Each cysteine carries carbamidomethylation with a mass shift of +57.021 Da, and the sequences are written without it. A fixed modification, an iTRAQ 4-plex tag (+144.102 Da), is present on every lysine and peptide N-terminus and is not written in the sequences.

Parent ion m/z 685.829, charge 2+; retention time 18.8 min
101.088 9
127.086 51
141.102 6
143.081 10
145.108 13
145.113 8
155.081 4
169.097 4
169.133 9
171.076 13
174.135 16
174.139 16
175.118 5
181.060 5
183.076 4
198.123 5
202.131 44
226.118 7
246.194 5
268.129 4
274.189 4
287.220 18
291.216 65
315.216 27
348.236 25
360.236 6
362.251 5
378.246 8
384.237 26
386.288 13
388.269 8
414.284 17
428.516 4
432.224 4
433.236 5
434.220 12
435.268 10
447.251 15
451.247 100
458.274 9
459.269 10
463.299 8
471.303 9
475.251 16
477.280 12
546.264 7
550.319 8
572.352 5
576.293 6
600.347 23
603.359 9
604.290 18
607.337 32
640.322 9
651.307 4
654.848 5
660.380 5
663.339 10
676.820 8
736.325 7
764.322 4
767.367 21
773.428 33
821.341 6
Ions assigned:
* 291.22 = y1 +K
* 451.25 = y2 +C
* 550.32 = y3 +V
* 607.34 = y4 +G
* 767.37 = y5 +C
* 202.13 = b1 +G
* 315.22 = b2 +I
* 475.25 = b3 +C
* 604.29 = b4 +E
* 764.32 = b5 +C
* 821.34 = b6 +G
* 274.19 = y1-17
* 433.24 = y2-18
* 434.22 = y2-17
* 174.14 = a1
* 287.22 = a2
* 447.25 = a3
* 576.29 = a4
* 736.33 = a5
* 676.82 = precursor-18(2+)
Leading candidate: GICECGVCK
Match probability: 99%
Mods: only the fixed ones
Calculated mass: 1369.6396 Da
Matched intensity: 48%
Cleavages seen: 8 of 8
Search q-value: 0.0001
From protein: Integrin beta-1 (ITGB1, P05556)
Protein's organism: Homo sapiens
Measured neutral mass: 1369.643 Da

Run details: The sample was prepared from Homo sapiens. Cleavage enzyme: trypsin. Setup: LTQ Orbitrap, HCD.